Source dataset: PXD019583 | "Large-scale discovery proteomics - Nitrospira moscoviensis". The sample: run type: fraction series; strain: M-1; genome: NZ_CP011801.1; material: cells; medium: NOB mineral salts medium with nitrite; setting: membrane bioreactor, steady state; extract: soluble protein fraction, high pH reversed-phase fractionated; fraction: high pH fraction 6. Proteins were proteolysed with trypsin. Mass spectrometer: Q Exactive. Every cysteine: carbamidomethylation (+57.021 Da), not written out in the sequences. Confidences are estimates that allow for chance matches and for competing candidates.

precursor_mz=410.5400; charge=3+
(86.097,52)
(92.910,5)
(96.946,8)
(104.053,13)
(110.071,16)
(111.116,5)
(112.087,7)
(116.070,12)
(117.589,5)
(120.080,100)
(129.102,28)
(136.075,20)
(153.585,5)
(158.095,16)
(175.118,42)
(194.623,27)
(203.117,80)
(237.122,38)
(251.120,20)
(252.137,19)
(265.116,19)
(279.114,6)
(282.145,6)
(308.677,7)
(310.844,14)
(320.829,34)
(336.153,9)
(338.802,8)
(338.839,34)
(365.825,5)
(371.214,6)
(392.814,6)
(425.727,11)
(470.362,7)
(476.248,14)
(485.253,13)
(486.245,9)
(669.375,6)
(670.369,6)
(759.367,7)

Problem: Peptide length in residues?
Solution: Residues: 10.

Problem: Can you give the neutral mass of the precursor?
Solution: Evaluating 3 × (m/z − 1.00728) gives 1228.598 Da.

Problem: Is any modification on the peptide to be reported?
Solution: Yes, specifically deamidation on N7.

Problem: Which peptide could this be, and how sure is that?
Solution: FMTYAIN[+0.9840]GRR (confidence 99%)

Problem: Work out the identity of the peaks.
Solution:
mz,ion
175.118,y1
194.623,y3 2+
252.137,y4 2+
308.677,y5 2+
425.727,y7 2+
476.248,y8 2+
279.114,b2
371.214,y3-NH3
485.253,y4-H2O
486.245,y4-NH3
251.120,a2
237.122,internal TY-CO
265.116,internal TY
336.153,internal TYA
86.097,imm(L/I)
104.053,imm(M)
112.087,imm(R-NH3)
120.080,imm(F)
136.075,imm(Y)

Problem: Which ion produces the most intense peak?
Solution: m/z 120.080 corresponds to imm(F), i.e. the immonium ion of phenylalanine.